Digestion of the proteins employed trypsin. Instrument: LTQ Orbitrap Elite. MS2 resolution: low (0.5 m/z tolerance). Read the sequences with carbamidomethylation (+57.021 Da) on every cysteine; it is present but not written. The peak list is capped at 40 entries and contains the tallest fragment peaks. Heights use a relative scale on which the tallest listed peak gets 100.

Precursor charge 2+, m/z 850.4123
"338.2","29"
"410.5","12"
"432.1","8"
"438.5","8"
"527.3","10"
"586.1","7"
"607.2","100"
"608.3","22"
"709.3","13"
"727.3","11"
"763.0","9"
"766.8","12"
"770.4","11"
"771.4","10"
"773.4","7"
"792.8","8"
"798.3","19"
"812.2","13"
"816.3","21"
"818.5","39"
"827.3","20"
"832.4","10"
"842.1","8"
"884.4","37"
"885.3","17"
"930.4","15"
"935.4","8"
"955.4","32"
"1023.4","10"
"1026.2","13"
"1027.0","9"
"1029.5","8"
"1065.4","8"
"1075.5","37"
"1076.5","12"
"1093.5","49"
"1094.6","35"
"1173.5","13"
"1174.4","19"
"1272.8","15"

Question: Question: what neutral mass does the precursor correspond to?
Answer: 1698.810 Da, found by subtracting 1.00728 from the m/z and multiplying the difference by 2.

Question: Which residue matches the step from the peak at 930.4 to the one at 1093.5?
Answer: A difference of 163.1 is observed; it matches tyrosine (Y), residue mass 163.1.

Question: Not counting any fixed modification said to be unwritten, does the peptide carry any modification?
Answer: Yes, the peptide carries oxidation on M7.

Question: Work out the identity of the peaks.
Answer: 338.2 [y2], 607.2 [y5], 770.4 [y6], 827.3 [y7], 884.4 [y8], 955.4 [y9], 1173.5 [y11], 527.3 [b6], 816.3 [b9], 930.4 [b11], 1093.5 [b12], 727.3 [b8-H2O], 798.3 [b9-H2O], 1075.5 [b12-H2O], 842.1 [prec-NH3++], 608.3 [y5 M+1], 885.3 [y8 M+1], 1076.5 [b12-H2O M+1], 1094.6 [b12 M+1]

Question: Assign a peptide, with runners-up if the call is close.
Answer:
#1 ASLGVVM[Oxidation]AAGGYPGDYR, probability 0.99

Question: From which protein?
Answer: Phosphoribosylamine--glycine ligase (purD, Q8X612), residues 330 to 346.

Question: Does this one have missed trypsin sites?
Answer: Zero.

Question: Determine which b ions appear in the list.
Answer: b6, b9, b11 and b12.